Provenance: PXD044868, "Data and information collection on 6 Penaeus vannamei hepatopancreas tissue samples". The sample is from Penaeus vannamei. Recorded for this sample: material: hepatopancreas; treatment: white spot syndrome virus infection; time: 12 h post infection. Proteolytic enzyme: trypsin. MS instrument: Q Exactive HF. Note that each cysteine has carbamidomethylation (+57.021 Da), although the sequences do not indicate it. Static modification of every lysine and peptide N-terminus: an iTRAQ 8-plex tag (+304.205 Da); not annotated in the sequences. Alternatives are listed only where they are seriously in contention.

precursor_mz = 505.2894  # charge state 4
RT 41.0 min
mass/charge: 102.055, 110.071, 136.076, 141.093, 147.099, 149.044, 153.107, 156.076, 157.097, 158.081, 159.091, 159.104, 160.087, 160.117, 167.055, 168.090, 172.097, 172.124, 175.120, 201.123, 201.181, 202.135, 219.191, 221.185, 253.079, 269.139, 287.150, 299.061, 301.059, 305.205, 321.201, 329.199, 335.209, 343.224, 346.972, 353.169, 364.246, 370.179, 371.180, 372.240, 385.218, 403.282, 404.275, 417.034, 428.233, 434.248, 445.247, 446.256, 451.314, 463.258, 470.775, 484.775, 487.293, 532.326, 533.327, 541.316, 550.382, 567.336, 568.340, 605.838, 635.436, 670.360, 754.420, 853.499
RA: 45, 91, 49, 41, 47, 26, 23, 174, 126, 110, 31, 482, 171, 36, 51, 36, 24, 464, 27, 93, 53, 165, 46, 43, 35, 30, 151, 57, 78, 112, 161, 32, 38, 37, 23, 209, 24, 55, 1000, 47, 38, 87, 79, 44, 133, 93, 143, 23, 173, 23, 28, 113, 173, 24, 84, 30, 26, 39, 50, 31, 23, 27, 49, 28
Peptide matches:
#1 DGIHQLIEEEVK | 0.90
Mods: only the fixed ones
Formula: C75[13C]14H148N22[15N]2O28
Monoisotopic mass: 2017.1305 Da
Precursor error: -1.0 ppm
Backbone bonds with an ion: 7 of 11
Source protein: palmitoyl-protein hydrolase (C7M84_018340, A0A423SHU2)
Taxon: Penaeus vannamei
Neutral mass: 2017.128 Da
Stretches of unproven order: D1-Q5
Assignments: {"102.055": "immonium E", "110.071": "immonium H", "428.233": "b5++", "451.314": "y1+", "484.775": "b6++", "541.316": "b7++", "550.382": "y2+", "605.838": "b8++", "670.360": "b9++"}